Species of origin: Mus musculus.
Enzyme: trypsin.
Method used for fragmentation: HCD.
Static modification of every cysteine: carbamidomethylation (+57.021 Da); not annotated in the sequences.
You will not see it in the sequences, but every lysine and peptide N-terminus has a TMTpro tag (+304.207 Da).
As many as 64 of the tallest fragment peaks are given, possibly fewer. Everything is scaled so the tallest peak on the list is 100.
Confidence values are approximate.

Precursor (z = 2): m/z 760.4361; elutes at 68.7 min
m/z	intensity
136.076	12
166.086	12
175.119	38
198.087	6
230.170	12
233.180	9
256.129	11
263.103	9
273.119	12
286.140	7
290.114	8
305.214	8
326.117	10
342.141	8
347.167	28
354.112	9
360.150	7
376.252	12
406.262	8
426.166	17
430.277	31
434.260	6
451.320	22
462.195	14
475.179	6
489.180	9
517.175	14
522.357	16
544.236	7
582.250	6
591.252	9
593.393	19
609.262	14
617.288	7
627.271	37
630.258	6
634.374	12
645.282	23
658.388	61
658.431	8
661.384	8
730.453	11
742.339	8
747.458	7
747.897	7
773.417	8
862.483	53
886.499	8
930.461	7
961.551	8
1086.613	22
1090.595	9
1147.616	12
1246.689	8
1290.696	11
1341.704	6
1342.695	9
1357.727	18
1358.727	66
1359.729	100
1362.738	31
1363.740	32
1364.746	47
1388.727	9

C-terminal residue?
R = arginine.

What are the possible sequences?
ESIIDVEGVVR (99%)

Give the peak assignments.
175.12 -> y1+, 430.28 -> y4+, 658.39 -> y6+, 773.42 -> y7+, 886.50 -> y8+, 1086.61 -> y10+, 434.26 -> b1+, 634.37 -> b3+, 747.46 -> b4+, 862.48 -> b5+, 961.55 -> b6+, 1090.60 -> b7+, 1147.62 -> b8+, 1246.69 -> b9+, 406.26 -> a1+, 286.14 -> internal-VEG, 305.21 -> cleaved tag

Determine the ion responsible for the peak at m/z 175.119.
m/z 175.119 is assigned as y1+, that is, the last residue (R), charge 1+.

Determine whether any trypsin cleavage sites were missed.
The peptide contains none.

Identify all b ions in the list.
b1, b3, b4, b5, b6, b7, b8 and b9.

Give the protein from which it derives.
Aspartate--tRNA ligase, cytoplasmic (Dars1, Q922B2), residues 111 to 121.